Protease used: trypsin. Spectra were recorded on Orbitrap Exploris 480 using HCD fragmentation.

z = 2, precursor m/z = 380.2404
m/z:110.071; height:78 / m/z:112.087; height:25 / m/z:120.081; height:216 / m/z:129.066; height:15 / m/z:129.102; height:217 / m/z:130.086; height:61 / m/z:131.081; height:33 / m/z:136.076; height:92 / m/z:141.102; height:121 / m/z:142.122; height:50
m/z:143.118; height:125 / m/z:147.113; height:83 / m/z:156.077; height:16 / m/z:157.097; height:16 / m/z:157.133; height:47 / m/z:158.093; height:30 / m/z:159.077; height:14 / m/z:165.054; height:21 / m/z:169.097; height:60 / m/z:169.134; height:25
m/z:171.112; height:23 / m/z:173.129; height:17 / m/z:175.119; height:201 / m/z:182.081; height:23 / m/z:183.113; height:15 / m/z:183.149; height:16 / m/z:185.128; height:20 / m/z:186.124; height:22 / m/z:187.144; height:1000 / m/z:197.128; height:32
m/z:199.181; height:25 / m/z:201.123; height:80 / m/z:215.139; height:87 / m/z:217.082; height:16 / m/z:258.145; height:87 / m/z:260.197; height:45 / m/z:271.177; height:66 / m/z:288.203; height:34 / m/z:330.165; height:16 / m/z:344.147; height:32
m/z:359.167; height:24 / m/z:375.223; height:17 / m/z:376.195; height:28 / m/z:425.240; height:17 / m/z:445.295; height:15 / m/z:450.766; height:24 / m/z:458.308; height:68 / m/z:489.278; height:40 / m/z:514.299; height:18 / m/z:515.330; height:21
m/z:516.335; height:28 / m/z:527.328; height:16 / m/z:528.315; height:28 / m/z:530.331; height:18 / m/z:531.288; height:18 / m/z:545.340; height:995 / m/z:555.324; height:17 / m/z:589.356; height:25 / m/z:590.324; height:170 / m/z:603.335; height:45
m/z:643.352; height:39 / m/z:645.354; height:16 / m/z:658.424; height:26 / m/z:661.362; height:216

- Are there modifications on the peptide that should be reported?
  None to report.

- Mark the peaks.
  112.087: imm R-NH3, 143.118: int(GL-CO), 158.093: y1-NH3, 171.112: int(GL), 173.129: int(IS-CO), 175.119: y1, 183.113: int(IS-H2O), 187.144: a2, 197.128: b2-H2O, 201.123: int(IS), 215.139: b2, 258.145: int(ISG), 271.177: y2-NH3, 288.203: y2, 458.308: y4, 527.328: y5-H2O, 528.315: y5-NH3, 545.340: y5, 658.424: y6

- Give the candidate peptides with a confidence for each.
  TISGLLR, probability 0.90 or TLSGLLR, probability 0.05
The sequence fits with Ile and with Leu.

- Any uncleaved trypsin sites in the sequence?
  It has none.